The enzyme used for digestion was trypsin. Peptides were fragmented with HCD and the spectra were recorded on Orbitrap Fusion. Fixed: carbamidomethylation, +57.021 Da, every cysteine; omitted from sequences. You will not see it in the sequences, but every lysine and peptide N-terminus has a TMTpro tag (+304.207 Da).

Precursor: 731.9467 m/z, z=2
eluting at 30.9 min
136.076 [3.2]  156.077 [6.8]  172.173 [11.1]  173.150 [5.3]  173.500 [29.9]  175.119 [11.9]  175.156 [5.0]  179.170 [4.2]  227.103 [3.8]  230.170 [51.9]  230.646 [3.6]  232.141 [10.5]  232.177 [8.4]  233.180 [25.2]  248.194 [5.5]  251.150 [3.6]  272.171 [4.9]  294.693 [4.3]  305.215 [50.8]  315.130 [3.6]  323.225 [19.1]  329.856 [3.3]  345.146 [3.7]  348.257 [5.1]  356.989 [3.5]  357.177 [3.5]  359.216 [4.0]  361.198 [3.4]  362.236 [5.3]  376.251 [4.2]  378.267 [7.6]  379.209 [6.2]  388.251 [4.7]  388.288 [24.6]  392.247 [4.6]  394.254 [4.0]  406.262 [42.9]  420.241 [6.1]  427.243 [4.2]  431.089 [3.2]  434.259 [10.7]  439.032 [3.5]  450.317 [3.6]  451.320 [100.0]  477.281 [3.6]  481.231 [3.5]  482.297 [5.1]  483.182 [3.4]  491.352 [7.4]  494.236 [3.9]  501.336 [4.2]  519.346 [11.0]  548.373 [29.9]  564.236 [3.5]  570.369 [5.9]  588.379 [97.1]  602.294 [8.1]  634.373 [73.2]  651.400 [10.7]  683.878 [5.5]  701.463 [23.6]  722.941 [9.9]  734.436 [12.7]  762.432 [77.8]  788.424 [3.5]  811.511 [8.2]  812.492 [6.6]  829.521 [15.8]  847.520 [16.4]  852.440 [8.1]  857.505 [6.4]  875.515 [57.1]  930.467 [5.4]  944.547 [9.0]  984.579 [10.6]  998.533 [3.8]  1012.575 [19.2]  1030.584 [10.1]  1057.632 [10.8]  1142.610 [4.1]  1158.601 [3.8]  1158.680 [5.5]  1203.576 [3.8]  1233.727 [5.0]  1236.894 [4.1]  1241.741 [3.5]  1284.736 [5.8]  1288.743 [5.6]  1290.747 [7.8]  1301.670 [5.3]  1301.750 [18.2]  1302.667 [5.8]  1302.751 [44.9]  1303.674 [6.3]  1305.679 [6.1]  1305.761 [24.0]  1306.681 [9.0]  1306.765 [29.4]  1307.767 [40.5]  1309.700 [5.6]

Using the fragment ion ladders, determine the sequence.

Neutral mass 1461.879 Da (precursor m/z 731.9467, 2+).

y series | from C-terminus | start H2O + H+ (19.018):
y1 451.320: +432.302 = K(+304.21)
y2 588.379: +137.059 = H
y3 701.463: +113.084 = L/I
y4 829.521: +128.058 = Q
y5 944.547: +115.026 = D
y6 1057.632: +113.085 = L/I
The whole peptide (MH+) lies 405.25 above the last y ion, matching T with the terminal +304.21

b ions in order from the N-terminus, measured from a proton (1.007):
b1 406.262: +405.255 = T with the terminal +304.21
b2 519.346: +113.084 = L/I
b3 634.373: +115.027 = D
b4 762.432: +128.059 = Q
b5 875.515: +113.083 = L/I
b6 1012.575: +137.060 = H
Gap between the last b ion and the whole peptide (MH+, less water): 432.30 = K(+304.21)

The matching sequence is TIDQIHK, which has a calculated mass of 1461.880 Da. The masses do not tell L from I, so that choice is not read from the ladders.

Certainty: 0.98
Peak identities: y1 at 451.320, y2 at 588.379, b4 at 762.432, b3 at 634.373, b5 at 875.515, whole tag at 305.215, b1 at 406.262, y3 at 701.463, b6 at 1012.575, a5 at 847.520, y4 at 829.521, a4 at 734.436, b2 at 519.346, y6 at 1057.632, a6 at 984.579, p-H2O++ at 722.941, y5 at 944.547, y4-H2O at 811.511, a1 at 378.267, a2 at 491.352, y4-NH3 at 812.492, b5-H2O at 857.505, int. QIH at 379.209, y2-H2O at 570.369, b2-H2O at 501.336, int. DQIH at 494.236, int. IH at 251.150, int. IDQ at 357.177